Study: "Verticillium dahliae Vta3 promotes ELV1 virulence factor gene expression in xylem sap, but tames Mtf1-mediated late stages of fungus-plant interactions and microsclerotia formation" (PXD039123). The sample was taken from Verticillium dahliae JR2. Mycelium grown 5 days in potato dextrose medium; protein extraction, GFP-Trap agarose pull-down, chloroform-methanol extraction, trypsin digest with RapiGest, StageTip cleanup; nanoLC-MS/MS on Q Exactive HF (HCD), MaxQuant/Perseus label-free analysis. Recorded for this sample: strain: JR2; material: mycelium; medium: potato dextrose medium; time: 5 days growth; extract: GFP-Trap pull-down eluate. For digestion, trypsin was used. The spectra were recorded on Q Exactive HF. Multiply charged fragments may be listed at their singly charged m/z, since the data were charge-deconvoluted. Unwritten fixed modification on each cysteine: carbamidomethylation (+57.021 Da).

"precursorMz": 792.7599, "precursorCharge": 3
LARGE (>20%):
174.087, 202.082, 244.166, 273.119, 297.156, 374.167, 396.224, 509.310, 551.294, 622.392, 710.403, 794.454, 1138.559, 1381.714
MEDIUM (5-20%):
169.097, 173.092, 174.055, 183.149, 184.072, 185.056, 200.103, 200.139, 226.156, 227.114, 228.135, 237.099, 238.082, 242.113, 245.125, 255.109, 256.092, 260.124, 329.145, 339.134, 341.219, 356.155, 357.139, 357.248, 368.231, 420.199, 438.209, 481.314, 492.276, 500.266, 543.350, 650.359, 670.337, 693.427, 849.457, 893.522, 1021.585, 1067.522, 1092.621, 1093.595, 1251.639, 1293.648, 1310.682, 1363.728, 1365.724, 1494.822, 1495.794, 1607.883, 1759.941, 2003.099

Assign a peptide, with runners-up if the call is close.
1. NSATPAQVLLAW[Dioxidation]AQVGGHSVIPK (prob. 90%)

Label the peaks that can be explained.
244.166 → y2
357.248 → y3
543.350 → y5
794.454 → y8
893.522 → y9
1021.585 → y10
1092.621 → y11
1310.682 → y12
1381.714 → y13
1494.822 → y14
1607.883 → y15
2003.099 → y19
202.082 → b2
273.119 → b3
374.167 → b4
226.156 → y2-H2O
1293.648 → y12-NH3
1363.728 → y13-H2O
184.072 → b2-H2O
185.056 → b2-NH3
255.109 → b3-H2O
256.092 → b3-NH3
356.155 → b4-H2O
357.139 → b4-NH3
174.087 → a2
245.125 → a3
169.097 → internal PA
173.092 → internal AT
200.103 → internal AQ
200.139 → internal QV-CO
228.135 → internal QV
242.113 → internal SAT-H2O
260.124 → internal SAT
297.156 → internal PAQ
341.219 → internal QVL
396.224 → internal PAQV
509.310 → internal PAQVL
622.392 → internal PAQVLL

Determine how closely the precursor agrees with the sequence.
The m/z should be 792.7605 in theory, so the error is -0.8 ppm.